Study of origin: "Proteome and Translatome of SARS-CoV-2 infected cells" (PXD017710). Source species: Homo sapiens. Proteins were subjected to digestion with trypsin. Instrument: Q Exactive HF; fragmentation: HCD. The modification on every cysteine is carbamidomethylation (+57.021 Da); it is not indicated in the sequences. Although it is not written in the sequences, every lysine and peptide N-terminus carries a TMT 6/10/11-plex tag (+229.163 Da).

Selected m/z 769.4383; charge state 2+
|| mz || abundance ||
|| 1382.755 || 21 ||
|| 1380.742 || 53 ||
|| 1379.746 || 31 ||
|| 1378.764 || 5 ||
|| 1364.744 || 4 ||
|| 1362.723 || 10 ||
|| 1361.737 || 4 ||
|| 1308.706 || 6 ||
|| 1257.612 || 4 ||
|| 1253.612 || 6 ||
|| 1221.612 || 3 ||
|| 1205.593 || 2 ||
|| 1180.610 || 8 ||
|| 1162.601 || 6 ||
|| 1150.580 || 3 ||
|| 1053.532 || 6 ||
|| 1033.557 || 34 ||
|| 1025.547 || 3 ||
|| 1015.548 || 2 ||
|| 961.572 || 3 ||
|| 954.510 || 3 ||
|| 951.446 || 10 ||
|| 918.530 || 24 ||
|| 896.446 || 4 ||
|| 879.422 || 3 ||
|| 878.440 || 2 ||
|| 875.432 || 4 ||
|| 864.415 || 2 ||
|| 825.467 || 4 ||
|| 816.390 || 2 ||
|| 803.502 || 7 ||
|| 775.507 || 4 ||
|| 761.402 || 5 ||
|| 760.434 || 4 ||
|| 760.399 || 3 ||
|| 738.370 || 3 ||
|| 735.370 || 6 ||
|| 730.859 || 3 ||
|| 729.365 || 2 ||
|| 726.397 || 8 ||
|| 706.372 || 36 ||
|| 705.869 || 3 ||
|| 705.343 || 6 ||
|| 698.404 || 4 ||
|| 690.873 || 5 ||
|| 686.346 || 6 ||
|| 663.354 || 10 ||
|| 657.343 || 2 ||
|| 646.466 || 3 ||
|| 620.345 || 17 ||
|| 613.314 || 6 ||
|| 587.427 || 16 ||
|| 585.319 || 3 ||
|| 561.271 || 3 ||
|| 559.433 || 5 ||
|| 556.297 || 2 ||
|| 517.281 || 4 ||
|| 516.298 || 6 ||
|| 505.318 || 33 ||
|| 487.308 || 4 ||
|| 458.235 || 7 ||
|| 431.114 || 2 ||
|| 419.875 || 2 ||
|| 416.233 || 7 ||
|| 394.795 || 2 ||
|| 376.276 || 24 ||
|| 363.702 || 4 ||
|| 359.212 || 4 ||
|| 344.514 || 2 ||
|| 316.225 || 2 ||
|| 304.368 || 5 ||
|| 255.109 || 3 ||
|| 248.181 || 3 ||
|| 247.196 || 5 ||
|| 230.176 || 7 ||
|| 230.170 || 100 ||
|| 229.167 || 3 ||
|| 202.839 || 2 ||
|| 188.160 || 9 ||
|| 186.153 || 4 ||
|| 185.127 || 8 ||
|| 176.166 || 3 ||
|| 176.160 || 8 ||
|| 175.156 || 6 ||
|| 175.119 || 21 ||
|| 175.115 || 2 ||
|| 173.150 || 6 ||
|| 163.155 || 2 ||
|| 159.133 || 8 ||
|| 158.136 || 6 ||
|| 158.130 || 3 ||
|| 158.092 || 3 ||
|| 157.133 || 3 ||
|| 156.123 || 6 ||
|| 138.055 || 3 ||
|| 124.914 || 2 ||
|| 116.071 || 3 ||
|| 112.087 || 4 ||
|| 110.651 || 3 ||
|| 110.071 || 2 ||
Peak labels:
y1	376.276
y2	505.318
y3	620.345
y4	735.370
y5	864.415
y6	951.446
b1	587.427
b3	803.502
b4	918.530
b5	1033.557
b5^2	517.281
b6	1162.601
y2-H2O	487.308
b5-H2O	1015.548
a1	559.433
a2	646.466
a3	775.507
parent-H2O^2	760.434
tag ion	230.170
Leading candidate: KSEDDEK
Match confidence: 99%
Other contenders: none
Mods: only the fixed ones | Molecular formula: C57[13C]12H115N12[15N]3O23 | Monoisotopic mass: 1536.8604 Da | Precursor mass error: +1.1 ppm | Matched intensity: 39% | Source protein: SAP domain-containing ribonucleoprotein (SARNP, P82979) | Residues: 167-173 | Protein's organism: Homo sapiens | Residues the ladder does not order: none